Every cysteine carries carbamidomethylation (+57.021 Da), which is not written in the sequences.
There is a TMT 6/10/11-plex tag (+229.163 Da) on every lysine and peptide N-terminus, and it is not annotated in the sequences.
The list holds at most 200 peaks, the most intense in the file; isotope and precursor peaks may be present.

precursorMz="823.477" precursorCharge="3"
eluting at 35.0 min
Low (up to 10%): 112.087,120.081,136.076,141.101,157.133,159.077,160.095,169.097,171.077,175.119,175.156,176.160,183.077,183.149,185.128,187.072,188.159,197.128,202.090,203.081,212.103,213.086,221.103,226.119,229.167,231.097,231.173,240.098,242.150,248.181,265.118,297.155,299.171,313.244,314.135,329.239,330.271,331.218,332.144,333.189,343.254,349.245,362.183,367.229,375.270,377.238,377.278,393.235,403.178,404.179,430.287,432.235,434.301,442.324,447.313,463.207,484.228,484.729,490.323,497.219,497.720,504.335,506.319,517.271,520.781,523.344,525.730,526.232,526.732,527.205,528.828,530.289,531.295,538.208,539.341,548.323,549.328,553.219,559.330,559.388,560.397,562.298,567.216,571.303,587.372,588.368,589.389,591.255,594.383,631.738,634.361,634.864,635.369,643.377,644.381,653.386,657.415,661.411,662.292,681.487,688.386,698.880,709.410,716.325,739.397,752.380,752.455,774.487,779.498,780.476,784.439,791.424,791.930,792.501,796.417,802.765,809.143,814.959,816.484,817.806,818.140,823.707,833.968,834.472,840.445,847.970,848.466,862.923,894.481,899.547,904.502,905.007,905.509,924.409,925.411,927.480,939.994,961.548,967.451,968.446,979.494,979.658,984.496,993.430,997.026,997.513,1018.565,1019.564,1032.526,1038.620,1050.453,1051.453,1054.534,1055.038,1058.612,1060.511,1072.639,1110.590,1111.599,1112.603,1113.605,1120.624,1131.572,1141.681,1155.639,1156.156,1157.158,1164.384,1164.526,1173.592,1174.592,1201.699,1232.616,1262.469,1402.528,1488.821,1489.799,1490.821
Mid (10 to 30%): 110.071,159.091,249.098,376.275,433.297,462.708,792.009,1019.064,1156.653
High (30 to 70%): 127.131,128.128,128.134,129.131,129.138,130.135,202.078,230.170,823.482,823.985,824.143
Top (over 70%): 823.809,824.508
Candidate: TVNLLERPDEGQIIIN[Deamidated]GK
Posterior probability: 0.98
Other contenders: none
Mods: deamidation on N16
Elemental formula: C103[13C]8H188N26[15N]2O34
Intensity explained: 33%
Precursor neutral mass: 2467.409 Da
Interpreted peaks: 376.275 (y1) | 433.297 (y2) | 548.323 (y3) | 661.411 (y4) | 774.487 (y5) | 1072.639 (y8) | 1201.699 (y9) | 331.218 (b1) | 430.287 (b2) | 657.415 (b4) | 899.547 (b6) | 634.361 (b9(2+)) | 698.880 (b10(2+)) | 791.424 (b12(2+)) | 847.970 (b13(2+)) | 904.502 (b14(2+)) | 1018.565 (b16(2+)) | 1038.620 (b7-17) | 817.806 (parent-17(3+)) | 112.087 (Imm-R-17) | 230.170 (whole tag) | 127.131 (tag reporter) | 128.128 (tag reporter) | 128.134 (tag reporter) | 129.131 (tag reporter) | 129.138 (tag reporter) | 130.135 (tag reporter) | 231.173 (whole tag M+1) | 377.278 (y1 M+1) | 434.301 (y2 M+1) | 549.328 (y3 M+1) | 634.864 (b9(2+) M+1) | 635.369 (b9(2+) M+2) | 791.930 (b12(2+) M+1) | 818.140 (parent-17(3+) M+1) | 848.466 (b13(2+) M+1) | 905.007 (b14(2+) M+1) | 905.509 (b14(2+) M+2) | 1019.064 (b16(2+) M+1) | 1019.564 (b16(2+) M+2)

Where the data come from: Species sampled: Chryseobacterium sp. P567. Experimental condition: strain: WX1; material: cells; time: 24 h; medium: doxycycline degradation medium. Peptides were produced with trypsin as the protease. The instrument was Orbitrap Exploris 480, and the fragmentation method was HCD.